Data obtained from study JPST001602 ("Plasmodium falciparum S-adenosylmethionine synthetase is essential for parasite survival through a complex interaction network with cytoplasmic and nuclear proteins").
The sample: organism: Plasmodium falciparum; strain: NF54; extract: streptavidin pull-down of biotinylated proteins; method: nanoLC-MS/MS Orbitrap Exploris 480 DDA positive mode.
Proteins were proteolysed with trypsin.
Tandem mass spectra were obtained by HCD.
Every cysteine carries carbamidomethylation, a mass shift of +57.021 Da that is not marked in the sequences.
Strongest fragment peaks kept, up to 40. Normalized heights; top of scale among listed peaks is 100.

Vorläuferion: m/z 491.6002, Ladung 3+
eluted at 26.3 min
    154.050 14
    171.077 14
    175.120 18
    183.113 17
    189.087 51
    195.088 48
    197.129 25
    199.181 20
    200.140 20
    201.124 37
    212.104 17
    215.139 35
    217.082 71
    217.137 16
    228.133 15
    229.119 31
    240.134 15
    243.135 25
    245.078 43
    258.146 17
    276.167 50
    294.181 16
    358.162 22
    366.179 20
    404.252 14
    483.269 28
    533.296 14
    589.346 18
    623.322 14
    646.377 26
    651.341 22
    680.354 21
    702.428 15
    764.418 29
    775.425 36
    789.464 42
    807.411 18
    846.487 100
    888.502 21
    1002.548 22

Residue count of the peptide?
12 residues long.

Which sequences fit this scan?
IDELNLELEKEK (prob. 99%)

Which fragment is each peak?
y3 404.252 | y4 533.296 | y5 646.377 | y6 775.425 | y7 888.502 | y8 1002.548 | y11 2+ 680.354 | b2 229.119 | b3 358.162 | y2-H2O 258.146 | a2 201.124
Likely also present: HGSLGFLPR [z=2] - y1 175.120 | b2 195.088 | y5 589.346 | y6 702.428 | y7 789.464 | y8 846.487